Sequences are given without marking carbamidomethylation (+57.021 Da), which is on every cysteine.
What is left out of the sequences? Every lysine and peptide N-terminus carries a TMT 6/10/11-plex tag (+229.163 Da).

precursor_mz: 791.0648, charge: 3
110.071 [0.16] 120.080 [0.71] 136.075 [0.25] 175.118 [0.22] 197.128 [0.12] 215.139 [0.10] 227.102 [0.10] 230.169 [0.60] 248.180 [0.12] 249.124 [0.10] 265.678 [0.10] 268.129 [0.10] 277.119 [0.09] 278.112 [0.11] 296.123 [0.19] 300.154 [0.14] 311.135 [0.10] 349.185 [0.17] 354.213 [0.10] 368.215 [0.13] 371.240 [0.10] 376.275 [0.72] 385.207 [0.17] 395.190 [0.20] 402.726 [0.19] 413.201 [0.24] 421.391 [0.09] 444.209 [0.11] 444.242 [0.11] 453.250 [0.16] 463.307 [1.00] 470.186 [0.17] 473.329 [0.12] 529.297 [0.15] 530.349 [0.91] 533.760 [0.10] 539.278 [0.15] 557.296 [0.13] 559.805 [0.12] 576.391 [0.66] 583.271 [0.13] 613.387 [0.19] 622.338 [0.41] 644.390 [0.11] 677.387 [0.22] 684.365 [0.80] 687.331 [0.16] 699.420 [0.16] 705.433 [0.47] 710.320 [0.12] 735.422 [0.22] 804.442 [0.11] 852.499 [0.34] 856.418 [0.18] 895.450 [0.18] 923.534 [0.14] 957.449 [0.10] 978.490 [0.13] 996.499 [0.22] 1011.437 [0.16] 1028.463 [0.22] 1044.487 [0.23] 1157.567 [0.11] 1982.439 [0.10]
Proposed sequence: SAYALCTFALSTGDPSEPVR
Certainty: confident
Not ruled out: n/a
Mods: only the fixed ones
Mass error: -0.1 ppm
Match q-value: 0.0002
Organism: Felis catus
Residues the ladder does not order: S1-A4, F8-A9, S11-T12, G13-D14, P15-E17, P18-V19
Interpreted peaks:
y1: 175.118
y3: 371.240
y6: 684.365
y8: 856.418
y10: 1044.487
y11: 1157.567
b4: 622.338
b5: 735.422
b6: 895.450
b7: 996.499
y3-NH3: 354.213
b7-H2O: 978.490
internal SEPV: 413.201
immonium F: 120.080
immonium Y: 136.075
whole tag: 230.169

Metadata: The biological material was derived from Felis catus. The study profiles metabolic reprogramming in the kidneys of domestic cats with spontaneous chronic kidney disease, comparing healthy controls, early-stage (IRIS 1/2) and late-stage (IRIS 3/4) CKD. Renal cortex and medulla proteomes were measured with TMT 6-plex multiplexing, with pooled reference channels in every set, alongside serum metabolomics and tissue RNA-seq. Proteolysis was carried out with trypsin. Run on Orbitrap Fusion Lumos.